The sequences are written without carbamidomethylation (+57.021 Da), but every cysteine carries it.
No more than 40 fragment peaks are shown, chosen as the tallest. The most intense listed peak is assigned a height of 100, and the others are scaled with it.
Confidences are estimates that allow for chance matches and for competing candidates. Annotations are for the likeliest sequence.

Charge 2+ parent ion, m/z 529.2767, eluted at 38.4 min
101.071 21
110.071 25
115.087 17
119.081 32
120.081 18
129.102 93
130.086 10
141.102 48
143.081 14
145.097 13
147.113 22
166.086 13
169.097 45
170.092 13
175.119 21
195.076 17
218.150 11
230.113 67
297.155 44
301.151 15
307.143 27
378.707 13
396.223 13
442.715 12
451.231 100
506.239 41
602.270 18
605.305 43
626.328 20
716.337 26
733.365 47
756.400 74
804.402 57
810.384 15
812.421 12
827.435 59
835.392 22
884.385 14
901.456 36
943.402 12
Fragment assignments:
147.113: y_1 +K
307.143: y_2 +C
506.239: y_4 +AQ
605.305: y_5 +V
733.365: y_6 +Q
804.402: y_7 +A
901.456: y_8 +P
451.231: y_8(2+)
130.086: y_1-17
716.337: y_6-17
442.715: y_8-17(2+)
129.102: a_2
141.102: internal-PA-28
169.097: internal-PA
297.155: internal-PAQ
396.223: internal-VPAQ
101.071: imm Q
Shortlist:
1) GVPAQVAQCK - 99%
Modifications: only the fixed ones
Mass error: +0.2 ppm
Backbone bonds with an ion: 7 of 9
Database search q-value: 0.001

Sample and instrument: The sample was digested using trypsin. Acquired with HCD fragmentation.